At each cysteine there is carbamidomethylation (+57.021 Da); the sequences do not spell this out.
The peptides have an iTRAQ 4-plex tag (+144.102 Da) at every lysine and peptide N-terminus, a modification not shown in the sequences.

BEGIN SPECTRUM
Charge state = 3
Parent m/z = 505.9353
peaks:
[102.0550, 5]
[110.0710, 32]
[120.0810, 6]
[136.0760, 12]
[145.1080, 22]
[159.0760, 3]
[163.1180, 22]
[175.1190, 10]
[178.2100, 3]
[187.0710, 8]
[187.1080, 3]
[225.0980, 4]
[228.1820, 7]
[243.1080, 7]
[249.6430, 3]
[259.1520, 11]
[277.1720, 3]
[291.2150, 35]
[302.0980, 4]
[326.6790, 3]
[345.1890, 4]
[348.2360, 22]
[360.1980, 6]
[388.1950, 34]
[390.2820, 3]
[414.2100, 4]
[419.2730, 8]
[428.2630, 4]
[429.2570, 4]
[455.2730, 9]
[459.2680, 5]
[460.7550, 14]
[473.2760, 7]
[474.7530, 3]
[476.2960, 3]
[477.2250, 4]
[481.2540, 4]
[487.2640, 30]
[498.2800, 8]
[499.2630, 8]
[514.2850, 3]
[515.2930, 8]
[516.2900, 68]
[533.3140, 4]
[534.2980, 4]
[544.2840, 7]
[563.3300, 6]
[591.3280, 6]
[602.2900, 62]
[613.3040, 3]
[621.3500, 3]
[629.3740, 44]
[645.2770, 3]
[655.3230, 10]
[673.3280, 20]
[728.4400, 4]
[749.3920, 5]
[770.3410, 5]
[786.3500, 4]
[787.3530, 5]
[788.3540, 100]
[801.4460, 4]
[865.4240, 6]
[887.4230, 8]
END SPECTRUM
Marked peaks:
m/z 788.35: b6
m/z 516.29: y4
m/z 602.29: b4
m/z 629.37: y5
m/z 291.22: y1
m/z 388.20: b2
m/z 487.26: b3
m/z 348.24: y2
m/z 145.11: cleaved tag
m/z 673.33: b5
m/z 259.15: b1
m/z 655.32: b5-18
m/z 498.28: y4-18
m/z 419.27: y3
m/z 887.42: b7
m/z 187.07: int. DA
m/z 499.26: y4-17
m/z 360.20: a2
m/z 459.27: a3
m/z 770.34: b6-18
m/z 102.06: imm E
m/z 302.10: int. DAD
m/z 728.44: y6
m/z 159.08: int. DA-28
Peptide: NEVDADVIN(-17.03)AGK
Confidence in the match: likely, 75%
Not ruled out: none found
Observed mass: 1514.784 Da

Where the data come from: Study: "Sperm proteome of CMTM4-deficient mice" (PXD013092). The material is from Mus musculus. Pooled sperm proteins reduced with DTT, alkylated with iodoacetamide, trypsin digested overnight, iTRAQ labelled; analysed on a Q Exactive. Sample details: material: sperm; itraq mix: Cmtm4 knockout and wild type. Protease for the digest: trypsin. These spectra were measured on Q Exactive.